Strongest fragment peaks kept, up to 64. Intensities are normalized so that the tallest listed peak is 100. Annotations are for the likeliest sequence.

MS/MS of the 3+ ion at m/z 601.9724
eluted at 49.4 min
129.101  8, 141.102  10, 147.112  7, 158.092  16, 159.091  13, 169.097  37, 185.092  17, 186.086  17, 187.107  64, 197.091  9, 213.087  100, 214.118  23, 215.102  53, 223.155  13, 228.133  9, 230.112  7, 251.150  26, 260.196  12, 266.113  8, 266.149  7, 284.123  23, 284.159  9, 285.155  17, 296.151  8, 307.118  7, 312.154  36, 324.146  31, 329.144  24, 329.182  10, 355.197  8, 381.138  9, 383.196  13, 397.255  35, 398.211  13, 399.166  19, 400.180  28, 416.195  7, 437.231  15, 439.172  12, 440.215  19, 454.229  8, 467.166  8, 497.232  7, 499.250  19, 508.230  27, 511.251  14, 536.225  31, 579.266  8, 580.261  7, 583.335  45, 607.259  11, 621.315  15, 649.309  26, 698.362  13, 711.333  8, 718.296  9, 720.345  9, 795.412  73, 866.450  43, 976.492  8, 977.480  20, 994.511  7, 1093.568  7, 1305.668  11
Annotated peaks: 147.112 [y1], 260.196 [y2], 397.255 [y3], 583.335 [y4], 698.362 [y5], 795.412 [y6], 398.211 [y6²⁺], 866.450 [y7], 994.511 [y8], 1093.568 [y9], 1305.668 [y11], 215.102 [b2], 499.250 [b5], 711.333 [b7], 129.101 [y1-H2O], 976.492 [y8-H2O], 977.480 [y8-NH3], 197.091 [b2-H2O], 187.107 [a2], 284.123 [int(APD)], 285.155 [int(VNA)], 312.154 [int(PDV)], 329.144 [int(DVN)], 399.166 [int(PDW)], 400.180 [int(DVNA)], 437.231 [int(WHL)], 439.172 [int(DWH)], 440.215 [int(PDVQ)], 511.251 [int(PDVQA)], 536.225 [int(PDWH)], 649.309 [int(PDWHL)], 159.091 [W immonium]
ID: VDVNAPDVQAPDWHLK (prob. 99%)
Modifications: none; Chemical formula: C81H122N22O25; Precursor error: +0.1 ppm; Matched intensity: 59%; Cleavages seen: 11 of 15; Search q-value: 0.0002; Source protein: Neuroblast differentiation-associated protein AHNAK (AHNAK, Q09666); Protein's organism: Homo sapiens; Order not shown by the fragments: V1-D2, V3-A5, P6-D7

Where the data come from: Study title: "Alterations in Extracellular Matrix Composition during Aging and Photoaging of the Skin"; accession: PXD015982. Sampled organism(s): Homo sapiens. The sample: material: skin, forearm (sun-exposed). Protein cleavage by trypsin. The experiment used LTQ Orbitrap Velos as its mass spectrometer.